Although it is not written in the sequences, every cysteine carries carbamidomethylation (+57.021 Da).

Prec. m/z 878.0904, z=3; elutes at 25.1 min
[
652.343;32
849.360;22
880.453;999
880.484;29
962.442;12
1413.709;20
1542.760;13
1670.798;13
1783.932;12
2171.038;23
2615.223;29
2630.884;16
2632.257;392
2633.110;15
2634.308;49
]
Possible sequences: {"(carb)-KKMQQNIQELEEQLEEEESAR": "25%"}
Measured neutral mass: 2631.249 Da
Assigned peaks: 849.360 = y7, 962.442 = y8, 1413.709 = b11, 1542.760 = b12, 1670.798 = b13, 1783.932 = b14, 2171.038 = b17, 2632.257 = precursor

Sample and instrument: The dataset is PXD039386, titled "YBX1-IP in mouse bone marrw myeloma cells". Biological source: Mus musculus. Recorded for this sample: material: bone marrow myeloma cells; treatment: immunoprecipitation with anti-YBX1 antibody; extract: YBX1 immunoprecipitate, in-gel trypsin digest. The protease here was trypsin. Fragmentation by CID; spectra measured on Q Exactive HF.